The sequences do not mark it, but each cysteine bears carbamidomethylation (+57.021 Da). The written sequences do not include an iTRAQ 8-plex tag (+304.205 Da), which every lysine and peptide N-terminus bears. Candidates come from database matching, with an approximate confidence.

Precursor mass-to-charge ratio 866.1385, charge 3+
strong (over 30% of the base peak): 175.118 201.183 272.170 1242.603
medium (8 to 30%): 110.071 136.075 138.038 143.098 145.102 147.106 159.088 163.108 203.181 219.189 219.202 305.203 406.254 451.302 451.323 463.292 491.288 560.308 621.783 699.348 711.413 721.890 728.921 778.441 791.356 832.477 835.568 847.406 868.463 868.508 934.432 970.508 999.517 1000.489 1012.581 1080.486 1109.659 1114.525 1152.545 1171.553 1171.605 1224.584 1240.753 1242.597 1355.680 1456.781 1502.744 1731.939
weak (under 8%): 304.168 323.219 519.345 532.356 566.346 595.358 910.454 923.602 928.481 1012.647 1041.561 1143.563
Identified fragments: y2 at 272.170; y1 at 175.118; b7 at 1456.781; y6 at 699.348; y9 at 970.508; b5 at 1240.753; b7++ at 728.921; b8++ at 778.441; b3 at 923.602
Interpretation: KVSWMTDVAASINPTDPR, fairly high, 90%
PTMs: only the fixed ones; Elemental formula: C100[13C]14H186N30[15N]2O34S; Theoretical neutral mass: 2595.3940 Da; Intensity explained: 24%; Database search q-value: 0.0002; Neutral mass: 2595.394 Da; Order taken from the database: K1-S3, W4-M5, T6-D7, A10-I12, N13-D16

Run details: Derived from Arachis hypogaea. Proteins were subjected to digestion with trypsin. The measurements were made on TripleTOF 5600.